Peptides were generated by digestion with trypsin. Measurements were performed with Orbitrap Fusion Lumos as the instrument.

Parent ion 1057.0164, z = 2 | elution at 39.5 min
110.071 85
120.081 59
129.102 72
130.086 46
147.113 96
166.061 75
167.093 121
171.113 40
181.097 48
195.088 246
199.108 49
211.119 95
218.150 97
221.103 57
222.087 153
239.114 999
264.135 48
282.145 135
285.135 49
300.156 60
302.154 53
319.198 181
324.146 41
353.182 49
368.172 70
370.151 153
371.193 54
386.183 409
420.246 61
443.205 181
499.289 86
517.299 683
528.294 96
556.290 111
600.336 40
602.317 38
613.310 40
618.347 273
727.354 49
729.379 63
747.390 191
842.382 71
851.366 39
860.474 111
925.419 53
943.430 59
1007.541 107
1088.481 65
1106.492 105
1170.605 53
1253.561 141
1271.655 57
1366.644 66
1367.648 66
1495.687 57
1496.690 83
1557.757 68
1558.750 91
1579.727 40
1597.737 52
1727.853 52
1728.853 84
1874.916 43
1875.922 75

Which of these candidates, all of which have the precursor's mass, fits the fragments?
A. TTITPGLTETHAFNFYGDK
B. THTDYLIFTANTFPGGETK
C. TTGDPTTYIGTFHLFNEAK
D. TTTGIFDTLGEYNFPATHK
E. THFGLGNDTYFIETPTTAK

THFGLGNDTYFIETPTTAK (E).

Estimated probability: 99%
Peaks accounted for: 147.113 [y1]; 218.150 [y2]; 319.198 [y3]; 420.246 [y4]; 517.299 [y5]; 618.347 [y6]; 747.390 [y7]; 860.474 [y8]; 1007.541 [y9]; 1170.605 [y10]; 1271.655 [y11]; 1557.757 [y14]; 1727.853 [y16]; 1874.916 [y17]; 239.114 [b2]; 386.183 [b3]; 443.205 [b4]; 556.290 [b5]; 613.310 [b6]; 727.354 [b7]; 842.382 [b8]; 943.430 [b9]; 1106.492 [b10]; 1253.561 [b11]; 1366.644 [b12]; 1495.687 [b13]; 129.102 [y1-H2O]; 130.086 [y1-NH3]; 499.289 [y5-H2O]; 600.336 [y6-H2O]; 729.379 [y7-H2O]; 221.103 [b2-H2O]; 368.172 [b3-H2O]; 925.419 [b9-H2O]; 1088.481 [b10-H2O]; 211.119 [a2]; 528.294 [a5]; 171.113 [internal GL]; 181.097 [internal TP-H2O]; 199.108 [internal TP]; 282.145 [internal TPT-H2O]; 285.135 [internal HF]; 300.156 [internal TPT]; 371.193 [internal PTTA]; 110.071 [imm. H]; 120.081 [imm. F]; 1367.648 [b12 isotope]; 1496.690 [b13 isotope]; 1558.750 [y14 isotope]; 1728.853 [y16 isotope]; 1875.922 [y17 isotope]